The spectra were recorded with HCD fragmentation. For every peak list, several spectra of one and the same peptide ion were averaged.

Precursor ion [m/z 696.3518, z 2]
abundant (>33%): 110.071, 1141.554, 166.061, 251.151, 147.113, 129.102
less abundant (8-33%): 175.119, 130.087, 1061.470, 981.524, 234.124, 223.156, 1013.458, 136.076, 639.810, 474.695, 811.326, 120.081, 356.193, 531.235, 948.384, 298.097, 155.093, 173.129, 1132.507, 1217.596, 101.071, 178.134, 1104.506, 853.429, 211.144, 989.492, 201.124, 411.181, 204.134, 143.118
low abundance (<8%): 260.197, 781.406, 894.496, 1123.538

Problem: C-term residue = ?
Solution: K, lysine.

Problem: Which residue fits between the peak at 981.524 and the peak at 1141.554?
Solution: For a gap of 160.030, the match is cysteine (C) with carbamidomethylation, with residue mass 160.031.

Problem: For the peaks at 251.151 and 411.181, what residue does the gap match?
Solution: Taking the difference yields 160.030, in agreement with cysteine (C) with carbamidomethylation, residue mass 160.031.

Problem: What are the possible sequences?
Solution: IHC(+57.02)SILAEDAIK with a sodium ion in place of a proton (+21.982 Da); the site is not settled, probability 0.99

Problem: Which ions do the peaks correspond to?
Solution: 110.07 H immonium, 129.10 y1-H2O, 130.09 y1-NH3, 147.11 y1, 173.13 SI-CO internal, 201.12 SI internal, 223.16 a2, 251.15 b2, 260.20 y2, 298.10 HC(+57.02) internal, 411.18 b3, 531.24 b9 2+, 639.81 y11 2+, 781.41 y7, 894.50 y8, 981.52 y9, 1061.47 b9, 1104.51 a10, 1123.54 y10-H2O, 1132.51 b10, 1141.55 y10

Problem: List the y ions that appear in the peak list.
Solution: y1, y2, y7, y8, y9, y10 and y11.